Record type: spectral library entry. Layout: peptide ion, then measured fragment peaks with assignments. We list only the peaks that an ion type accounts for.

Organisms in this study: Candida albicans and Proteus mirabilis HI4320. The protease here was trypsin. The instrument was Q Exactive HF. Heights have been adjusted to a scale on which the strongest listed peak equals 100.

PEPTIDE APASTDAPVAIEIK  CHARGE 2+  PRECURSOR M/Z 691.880
129.10 | 100 y1-H2O / 130.09 | 14 y1-NH3 / 141.10 | 83 a2 / 147.11 | 28 y1
169.10 | 96 b2 / 240.13 | 30 b3 / 260.20 | 26 y2 / 268.17 | 27 internal APV
371.23 | 19 y3-H2O / 389.24 | 16 y3 / 472.20 | 15 internal PASTD / 510.29 | 22 internal PVAIE
573.36 | 18 y5 / 769.48 | 33 y7 / 840.52 | 17 y8 / 1143.63 | 16 y11
Probability correct: 0.99

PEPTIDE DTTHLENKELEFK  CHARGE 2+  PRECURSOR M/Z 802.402
120.08 | 28 F immonium / 129.10 | 70 y1-H2O / 130.09 | 36 y1-NH3 / 147.11 | 58 y1
189.09 | 12 a2 / 199.07 | 14 b2-H2O / 215.14 | 23 internal LE-CO / 223.16 | 16 internal HL-CO
239.11 | 21 internal TH / 243.13 | 16 internal LE / 251.15 | 22 internal HL / 276.17 | 14 y2-H2O
294.18 | 100 y2 / 300.12 | 13 b3-H2O / 357.18 | 14 internal LEN / 405.21 | 33 y3-H2O
423.22 | 16 y3 / 427.19 | 37 a4 / 437.18 | 25 b4-H2O / 455.19 | 69 b4
536.31 | 24 y4 / 540.28 | 19 a5 / 568.27 | 34 b5 / 665.35 | 15 y5
697.31 | 30 b6 / 811.36 | 19 b7 / 907.49 | 14 y7 / 1036.53 | 24 y8
1149.61 | 30 y9
Probability correct: 0.99

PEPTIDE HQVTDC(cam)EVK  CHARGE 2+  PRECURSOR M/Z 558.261
129.10 | 74 y1-H2O / 130.09 | 77 y1-NH3 / 133.04 | 25 C(cam) immonium / 147.11 | 84 y1
228.17 | 22 y2-H2O / 246.18 | 49 y2 / 248.11 | 19 b2-H2O / 249.10 | 67 b2-NH3
266.12 | 100 b2 / 290.08 | 39 internal C(cam)E / 347.18 | 26 b3-H2O / 365.19 | 31 b3
535.26 | 34 y4 / 581.27 | 34 b5 / 650.29 | 26 y5 / 741.31 | 17 b6
751.32 | 35 y6 / 850.40 | 34 y7 / 960.45 | 19 y8-H2O / 961.44 | 24 y8-NH3
Probability correct: 0.99